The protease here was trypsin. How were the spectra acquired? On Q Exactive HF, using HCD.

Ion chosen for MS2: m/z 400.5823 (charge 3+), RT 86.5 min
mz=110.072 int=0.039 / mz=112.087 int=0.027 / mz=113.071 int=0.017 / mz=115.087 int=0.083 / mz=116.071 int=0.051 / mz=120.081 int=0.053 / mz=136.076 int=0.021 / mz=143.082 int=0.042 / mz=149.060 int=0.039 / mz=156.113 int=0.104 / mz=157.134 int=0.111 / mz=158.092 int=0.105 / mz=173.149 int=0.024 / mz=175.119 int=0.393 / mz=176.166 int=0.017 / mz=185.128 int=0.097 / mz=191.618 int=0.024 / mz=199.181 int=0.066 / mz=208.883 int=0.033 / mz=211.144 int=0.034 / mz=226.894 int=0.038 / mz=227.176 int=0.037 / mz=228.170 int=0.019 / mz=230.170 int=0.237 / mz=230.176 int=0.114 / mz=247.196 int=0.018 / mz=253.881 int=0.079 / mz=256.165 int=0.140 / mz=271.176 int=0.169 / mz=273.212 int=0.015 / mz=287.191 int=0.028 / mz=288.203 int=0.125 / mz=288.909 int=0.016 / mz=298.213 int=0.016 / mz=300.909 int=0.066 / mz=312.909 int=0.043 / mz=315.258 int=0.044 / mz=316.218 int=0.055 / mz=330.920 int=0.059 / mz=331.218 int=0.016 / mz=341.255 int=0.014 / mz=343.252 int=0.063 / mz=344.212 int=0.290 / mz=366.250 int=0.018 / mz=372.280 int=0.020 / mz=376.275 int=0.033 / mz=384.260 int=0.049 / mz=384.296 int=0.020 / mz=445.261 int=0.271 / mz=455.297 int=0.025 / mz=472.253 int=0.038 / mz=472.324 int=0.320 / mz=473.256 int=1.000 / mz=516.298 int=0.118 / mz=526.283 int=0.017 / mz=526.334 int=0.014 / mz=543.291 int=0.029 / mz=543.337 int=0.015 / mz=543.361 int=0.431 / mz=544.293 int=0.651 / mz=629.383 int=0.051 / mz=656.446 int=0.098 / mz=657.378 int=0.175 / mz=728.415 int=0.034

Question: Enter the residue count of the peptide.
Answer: Residue count: 9.

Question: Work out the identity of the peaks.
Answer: 175.12: y1 +R, 288.20: y2 +L, 472.32: y4 +AL, 543.36: y5 +A, 656.45: y6 +L, 344.21: b1 +(+229.16)-N, 473.26: b2 +E, 544.29: b3 +A, 657.38: b4 +L, 728.42: b5 +A, 158.09: y1-NH3, 271.18: y2-NH3, 384.26: y3-NH3, 455.30: y4-NH3, 526.33: y5-NH3, 526.28: b3-H2O, 316.22: a1, 445.26: a2, 516.30: a3, 629.38: a4, 115.09: int AA-CO, 143.08: int AA, 157.13: int AL-CO, 185.13: int AL, 199.18: int LL-CO, 227.18: int LL, 256.17: int ALA, 298.21: int ALL, 112.09: R-NH3 immonium, 230.17: tag ion

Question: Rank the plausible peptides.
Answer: {"(+229.16)-NEALAALLR": "99%"}

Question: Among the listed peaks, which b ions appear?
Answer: b1, b2, b3, b4 and b5.

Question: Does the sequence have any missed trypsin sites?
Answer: It has none.

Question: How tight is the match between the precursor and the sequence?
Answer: Taking 400.5818 as the calculated m/z, the error equals +1.2 ppm.